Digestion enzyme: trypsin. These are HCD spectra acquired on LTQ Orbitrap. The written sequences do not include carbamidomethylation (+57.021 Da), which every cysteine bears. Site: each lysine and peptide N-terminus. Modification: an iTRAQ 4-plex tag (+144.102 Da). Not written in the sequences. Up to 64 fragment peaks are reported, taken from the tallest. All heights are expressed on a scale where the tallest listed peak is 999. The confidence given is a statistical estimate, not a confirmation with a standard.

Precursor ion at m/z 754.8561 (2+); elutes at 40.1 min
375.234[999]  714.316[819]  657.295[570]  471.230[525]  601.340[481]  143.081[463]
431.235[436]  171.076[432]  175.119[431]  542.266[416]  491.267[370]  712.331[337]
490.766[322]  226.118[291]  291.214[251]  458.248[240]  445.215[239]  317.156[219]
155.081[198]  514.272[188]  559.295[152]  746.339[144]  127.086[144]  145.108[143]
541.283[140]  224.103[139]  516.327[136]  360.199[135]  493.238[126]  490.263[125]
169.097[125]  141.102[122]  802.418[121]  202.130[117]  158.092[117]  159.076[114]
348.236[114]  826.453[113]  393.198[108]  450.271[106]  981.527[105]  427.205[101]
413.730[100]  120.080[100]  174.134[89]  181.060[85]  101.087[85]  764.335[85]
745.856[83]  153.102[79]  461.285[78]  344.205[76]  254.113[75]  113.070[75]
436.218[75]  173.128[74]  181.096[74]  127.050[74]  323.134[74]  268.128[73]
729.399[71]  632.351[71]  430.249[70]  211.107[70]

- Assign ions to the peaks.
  {"y1": 175.119, "y3": 375.234, "y4": 490.263, "y7": 764.335, "b2": 344.205, "b3": 458.248, "b4": 559.295, "y1-NH3": 158.092, "b4-H2O": 541.283, "b4-NH3": 542.266, "a3": 430.249, "prec-H2O^2+": 745.856, "prec-NH3^2+": 746.339, "cleaved tag": 145.108}

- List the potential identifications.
  1. AQNTWGCGN(+0.98)SLR	98%

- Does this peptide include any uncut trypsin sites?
  Zero.

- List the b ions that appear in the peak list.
  b2, b3 and b4.

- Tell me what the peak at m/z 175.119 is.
  The peak at m/z 175.119 comes from y1, that is, the last residue (R), charge 1+.

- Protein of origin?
  Prelamin-A/C (LMNA, P02545), residues 516 to 527.